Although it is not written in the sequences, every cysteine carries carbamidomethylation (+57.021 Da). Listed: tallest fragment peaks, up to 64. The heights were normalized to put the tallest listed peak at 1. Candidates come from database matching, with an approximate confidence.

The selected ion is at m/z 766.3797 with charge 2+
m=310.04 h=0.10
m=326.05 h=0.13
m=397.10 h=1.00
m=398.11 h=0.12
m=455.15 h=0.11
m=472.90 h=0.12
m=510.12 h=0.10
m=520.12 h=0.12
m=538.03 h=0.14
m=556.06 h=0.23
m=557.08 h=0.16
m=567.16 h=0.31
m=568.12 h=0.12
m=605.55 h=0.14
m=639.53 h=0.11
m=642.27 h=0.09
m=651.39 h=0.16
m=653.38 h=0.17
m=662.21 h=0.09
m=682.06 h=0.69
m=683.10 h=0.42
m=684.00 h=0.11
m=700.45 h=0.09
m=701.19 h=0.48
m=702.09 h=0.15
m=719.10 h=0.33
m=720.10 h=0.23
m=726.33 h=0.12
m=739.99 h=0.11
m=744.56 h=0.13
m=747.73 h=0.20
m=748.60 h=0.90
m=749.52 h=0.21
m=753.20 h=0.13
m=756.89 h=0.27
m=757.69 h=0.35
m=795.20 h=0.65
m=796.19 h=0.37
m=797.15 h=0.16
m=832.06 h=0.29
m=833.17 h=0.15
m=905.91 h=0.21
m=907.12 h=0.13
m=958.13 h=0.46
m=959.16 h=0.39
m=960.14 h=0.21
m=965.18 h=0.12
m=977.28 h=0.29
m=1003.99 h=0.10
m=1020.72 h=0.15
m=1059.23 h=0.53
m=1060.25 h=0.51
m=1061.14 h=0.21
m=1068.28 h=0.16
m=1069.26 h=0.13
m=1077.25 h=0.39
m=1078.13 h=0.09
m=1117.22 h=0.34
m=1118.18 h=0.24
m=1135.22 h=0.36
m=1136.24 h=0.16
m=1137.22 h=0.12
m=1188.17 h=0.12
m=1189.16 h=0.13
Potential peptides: {"ETLETYIDGISYK": "99%"}
Chemical formula: C69H106N14O25 | Share of listed intensity explained: 42% | Backbone bonds with an ion: 9 of 12 | Order not fixed by the main ion series: E1-L3, Y12-K13
Peak identities: 310.04 [y2], 326.05 [b3-H2O], 397.10 [y3], 398.11 [y3 isotope], 472.90 [b4], 510.12 [y4], 556.06 [b5-H2O], 567.16 [y5], 568.12 [y5 isotope], 682.06 [y6], 719.10 [b6-H2O], 795.20 [y7], 796.19 [y7 isotope], 958.13 [y8], 965.18 [b8], 1059.23 [y9], 1117.22 [b10-H2O], 1118.18 [b10-H2O isotope], 1135.22 [b10], 1136.24 [b10 isotope], 1188.17 [y10]

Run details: Proteins were subjected to digestion with trypsin. The fragments were produced by CID. Low-resolution MS/MS; allow 0.5 m/z on fragment masses.